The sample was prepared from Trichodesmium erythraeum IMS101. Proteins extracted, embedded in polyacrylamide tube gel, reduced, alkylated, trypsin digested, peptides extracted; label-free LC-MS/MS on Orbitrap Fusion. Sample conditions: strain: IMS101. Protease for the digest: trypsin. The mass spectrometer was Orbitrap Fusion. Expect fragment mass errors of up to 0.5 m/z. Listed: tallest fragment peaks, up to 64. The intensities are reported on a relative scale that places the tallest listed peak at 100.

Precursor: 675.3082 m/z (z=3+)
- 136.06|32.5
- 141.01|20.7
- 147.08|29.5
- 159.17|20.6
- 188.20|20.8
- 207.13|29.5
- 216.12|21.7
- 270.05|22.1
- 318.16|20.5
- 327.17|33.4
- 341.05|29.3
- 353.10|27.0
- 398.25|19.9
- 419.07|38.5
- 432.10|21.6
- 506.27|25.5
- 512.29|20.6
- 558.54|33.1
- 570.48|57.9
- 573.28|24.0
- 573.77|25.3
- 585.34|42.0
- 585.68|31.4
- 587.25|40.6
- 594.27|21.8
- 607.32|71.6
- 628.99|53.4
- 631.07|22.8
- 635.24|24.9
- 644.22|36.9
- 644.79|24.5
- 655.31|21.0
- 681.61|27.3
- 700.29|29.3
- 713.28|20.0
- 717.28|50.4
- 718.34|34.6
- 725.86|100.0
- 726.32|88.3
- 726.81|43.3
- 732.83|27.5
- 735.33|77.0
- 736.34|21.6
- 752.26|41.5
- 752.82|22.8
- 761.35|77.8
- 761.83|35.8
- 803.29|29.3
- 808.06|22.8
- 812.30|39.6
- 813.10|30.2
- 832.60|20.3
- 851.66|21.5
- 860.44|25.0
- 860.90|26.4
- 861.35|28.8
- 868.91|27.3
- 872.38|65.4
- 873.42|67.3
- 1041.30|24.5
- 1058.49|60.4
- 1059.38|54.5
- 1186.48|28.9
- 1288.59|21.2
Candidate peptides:
* ASENTAYTQWHQTSSNAK | 99%
Modifications: none
Formula: C85H126N26O32
Monoisotopic mass: 2022.9031 Da
Intensity explained: 40%
Backbone bonds with an ion: 13 of 17
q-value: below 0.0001
Order not fixed by the main ion series: A1-E3, S15-A17
Fragment ions: 136.06 imm. Y, 141.01 b2-H2O+, 147.08 y1+, 270.05 b3-H2O+, 419.07 y4+, 506.27 y5+, 594.27 y10++, 607.32 y6+, 635.24 y11-H2O++, 644.22 y11++, 700.29 b12-H2O++, 725.86 y12++, 735.33 y7+, 736.34 y7+ iso1, 752.82 y13-NH3++ or y13-H2O++, 761.35 y13++, 803.29 b14++, 812.30 y14++, 868.91 y15++, 872.38 y8+, 1058.49 y9+, 1186.48 y10+